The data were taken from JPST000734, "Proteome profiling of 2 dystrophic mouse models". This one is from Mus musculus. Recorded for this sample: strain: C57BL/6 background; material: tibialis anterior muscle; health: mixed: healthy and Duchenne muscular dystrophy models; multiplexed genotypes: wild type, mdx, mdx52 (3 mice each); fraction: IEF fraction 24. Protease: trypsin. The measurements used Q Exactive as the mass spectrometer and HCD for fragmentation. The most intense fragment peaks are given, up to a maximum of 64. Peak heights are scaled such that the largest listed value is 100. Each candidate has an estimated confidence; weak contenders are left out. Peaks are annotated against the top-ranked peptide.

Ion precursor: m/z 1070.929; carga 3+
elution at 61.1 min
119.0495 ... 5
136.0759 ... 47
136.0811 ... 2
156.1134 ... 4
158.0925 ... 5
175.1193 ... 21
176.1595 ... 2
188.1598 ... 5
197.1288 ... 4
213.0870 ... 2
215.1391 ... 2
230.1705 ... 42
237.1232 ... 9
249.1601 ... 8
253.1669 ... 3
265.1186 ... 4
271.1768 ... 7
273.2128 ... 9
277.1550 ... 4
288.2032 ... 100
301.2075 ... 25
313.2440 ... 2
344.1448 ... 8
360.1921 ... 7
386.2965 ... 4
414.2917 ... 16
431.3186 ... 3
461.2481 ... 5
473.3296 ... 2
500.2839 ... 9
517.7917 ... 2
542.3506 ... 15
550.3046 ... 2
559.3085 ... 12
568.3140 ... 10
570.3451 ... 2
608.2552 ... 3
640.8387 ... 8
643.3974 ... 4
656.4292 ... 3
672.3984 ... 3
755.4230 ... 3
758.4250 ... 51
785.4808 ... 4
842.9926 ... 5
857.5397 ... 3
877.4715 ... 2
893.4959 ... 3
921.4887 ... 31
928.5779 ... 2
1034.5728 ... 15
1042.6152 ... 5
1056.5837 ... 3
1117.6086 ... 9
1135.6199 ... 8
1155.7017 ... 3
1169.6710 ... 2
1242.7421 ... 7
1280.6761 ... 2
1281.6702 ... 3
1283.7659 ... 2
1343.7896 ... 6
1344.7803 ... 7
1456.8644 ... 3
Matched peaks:
175.1193 y1
288.2032 y2
500.2839 y4
857.5397 y5
928.5779 y6
1042.6152 y7
1155.7017 y8
1242.7421 y9
1343.7896 y10
672.3984 y10^2+
1456.8644 y11
785.4808 y12^2+
842.9926 y13^2+
301.2075 b1
414.2917 b2
542.3506 b3
643.3974 b4
758.4250 b5
921.4887 b6
1034.5728 b7
1135.6199 b8
158.0925 y1-17
271.1768 y2-17
1117.6086 b8-18
1280.6761 b9-18
273.2128 a1
386.2965 a2
893.4959 a6
197.1288 internal IT-18
213.0870 internal PD
215.1391 internal IT
237.1232 internal TY-28
249.1601 internal YI-28
265.1186 internal TY
277.1550 internal YI
344.1448 internal IDD
570.3451 internal K[+229.1629]PD
656.4292 internal INAK[+229.1629]
136.0759 immonium Y
230.1705 intact tag
Sequence: [+229.1629]-ALQTDYITYIDDLLTSINAK[+229.1629]PDLR 0.99
Modified residues: a TMT 6/10/11-plex tag on the N-terminus and a TMT 6/10/11-plex tag on K20
Molecular formula: C139[13C]8H238N32[15N]2O45
Theoretical neutral mass: 3209.7589 Da
Intensity explained: 84%
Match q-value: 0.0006
Source protein: Flavin-containing monooxygenase 1 (Fmo1, P50285)
Precursor neutral mass: 3209.765 Da
Stretches of unproven order: Y9-D11, P21-D22